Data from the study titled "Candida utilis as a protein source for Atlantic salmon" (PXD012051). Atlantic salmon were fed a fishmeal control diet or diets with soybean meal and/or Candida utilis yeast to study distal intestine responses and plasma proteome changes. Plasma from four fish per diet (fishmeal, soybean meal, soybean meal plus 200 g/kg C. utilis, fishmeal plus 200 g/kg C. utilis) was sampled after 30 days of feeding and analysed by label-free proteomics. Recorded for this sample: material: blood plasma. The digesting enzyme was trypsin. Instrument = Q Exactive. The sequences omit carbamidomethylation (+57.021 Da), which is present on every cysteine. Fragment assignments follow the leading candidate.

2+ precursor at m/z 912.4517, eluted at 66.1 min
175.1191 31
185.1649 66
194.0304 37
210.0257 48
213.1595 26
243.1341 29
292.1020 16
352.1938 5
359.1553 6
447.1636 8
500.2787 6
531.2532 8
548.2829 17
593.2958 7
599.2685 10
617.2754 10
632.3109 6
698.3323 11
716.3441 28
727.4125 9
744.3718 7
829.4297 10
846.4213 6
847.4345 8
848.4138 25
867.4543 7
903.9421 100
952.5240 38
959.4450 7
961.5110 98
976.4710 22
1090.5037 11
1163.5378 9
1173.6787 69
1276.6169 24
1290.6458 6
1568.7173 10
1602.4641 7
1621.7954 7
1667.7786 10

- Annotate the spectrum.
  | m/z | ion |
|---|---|
| 175.12 | y1 |
| 447.16 | y3-NH3 |
| 531.25 | b4-NH3 |
| 548.28 | b4 |
| 829.43 | b7-H2O |
| 847.43 | b7 |
| 848.41 | y7 |
| 903.94 | precursor-NH3²⁺ |
| 959.45 | b8-NH3 |
| 976.47 | b8 |
| 1163.54 | y10 |
| 1276.62 | y11 |
| 1568.72 | y13 |
| 1667.78 | y14 |

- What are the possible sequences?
  RVYEIGEEVTLACER
Match probability: 0.99

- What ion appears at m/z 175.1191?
  Identity of m/z 175.1191: y1 - the last residue (R), charge 1+.

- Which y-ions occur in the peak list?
  y1, y7, y10, y11, y13 and y14.

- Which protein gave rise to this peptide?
  Beta-2-glycoprotein 1 (LOC106585643, A0A1S3PIP9), residues 41 to 55.

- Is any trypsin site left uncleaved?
  1 in total, after R1.